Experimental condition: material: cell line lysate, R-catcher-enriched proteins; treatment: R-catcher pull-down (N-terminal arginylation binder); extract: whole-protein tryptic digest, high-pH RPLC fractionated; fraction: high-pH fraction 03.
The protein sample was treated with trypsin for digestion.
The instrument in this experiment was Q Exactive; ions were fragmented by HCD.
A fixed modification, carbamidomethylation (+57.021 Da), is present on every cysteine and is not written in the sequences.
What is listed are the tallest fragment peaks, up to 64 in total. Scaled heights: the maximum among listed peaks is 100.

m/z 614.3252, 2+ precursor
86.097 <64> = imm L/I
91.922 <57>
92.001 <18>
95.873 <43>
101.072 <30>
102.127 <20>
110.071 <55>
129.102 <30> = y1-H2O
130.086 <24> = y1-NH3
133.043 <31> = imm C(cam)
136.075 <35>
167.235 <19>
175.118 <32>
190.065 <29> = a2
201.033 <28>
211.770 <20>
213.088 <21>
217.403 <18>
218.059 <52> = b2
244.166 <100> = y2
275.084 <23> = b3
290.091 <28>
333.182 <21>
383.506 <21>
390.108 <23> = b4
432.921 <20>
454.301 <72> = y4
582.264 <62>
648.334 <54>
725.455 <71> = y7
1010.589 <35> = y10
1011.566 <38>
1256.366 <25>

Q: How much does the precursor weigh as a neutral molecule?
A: 1226.636 Da, calculated as (m/z − 1.00728) × 2.

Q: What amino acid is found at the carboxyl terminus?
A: Residue: lysine (K).

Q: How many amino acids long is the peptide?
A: Peptide length = 12 residues.

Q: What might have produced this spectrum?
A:
  GCGDIGTIPLPK [99%]

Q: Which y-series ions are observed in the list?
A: y2, y4, y7 and y10.

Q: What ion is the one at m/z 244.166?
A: At m/z 244.166: y2, corresponding to the last 2 residues (PK), charge 1+.

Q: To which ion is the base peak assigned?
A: The ion y2 gives the peak at m/z 244.166; it corresponds to the last 2 residues (PK), charge 1+.